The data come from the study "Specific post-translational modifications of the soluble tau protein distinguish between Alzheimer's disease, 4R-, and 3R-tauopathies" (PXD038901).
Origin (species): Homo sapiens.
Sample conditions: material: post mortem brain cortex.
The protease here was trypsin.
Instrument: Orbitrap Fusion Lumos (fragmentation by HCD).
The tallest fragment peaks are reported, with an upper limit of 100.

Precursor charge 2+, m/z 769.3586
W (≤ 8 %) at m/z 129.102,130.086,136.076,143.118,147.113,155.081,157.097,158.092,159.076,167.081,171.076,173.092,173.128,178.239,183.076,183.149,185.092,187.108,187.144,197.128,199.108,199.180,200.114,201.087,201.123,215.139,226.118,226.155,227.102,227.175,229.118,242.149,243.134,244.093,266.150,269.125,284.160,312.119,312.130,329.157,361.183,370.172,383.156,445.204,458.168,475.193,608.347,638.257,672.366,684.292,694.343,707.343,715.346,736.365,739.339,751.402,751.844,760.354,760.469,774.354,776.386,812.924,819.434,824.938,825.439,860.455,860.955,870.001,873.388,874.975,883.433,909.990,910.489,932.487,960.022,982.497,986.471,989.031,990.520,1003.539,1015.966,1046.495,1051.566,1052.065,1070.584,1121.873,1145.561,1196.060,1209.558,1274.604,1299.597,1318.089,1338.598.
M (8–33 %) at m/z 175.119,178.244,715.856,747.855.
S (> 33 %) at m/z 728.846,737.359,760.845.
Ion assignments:
* 136.076 = immonium Y
* 158.092 = y1-NH3
* 175.119 = y1
* 200.114 = b1
* 312.130 = b2-NH3
* 329.157 = b2
* 475.193 = b3-NH3
* 638.257 = b4-NH3
* 672.366 = y6-CH4SO
* 736.365 = y6
* 737.359 = prec-CH4SO++
* 760.354 = prec-H2O++
* 760.845 = prec-NH3++
* 819.434 = y7-CH4SO
* 873.388 = b6
* 883.433 = y7
* 982.497 = y8-CH4SO
* 986.471 = b7
* 1046.495 = y8
* 1145.561 = y9-CH4SO
* 1209.558 = y9
* 1274.604 = y10-CH4SO
* 1299.597 = b10-CH4SO
* 1338.598 = y10
Peptide call: (+43.01)-REYYFAITM(+15.99)ER
Posterior probability: 0.75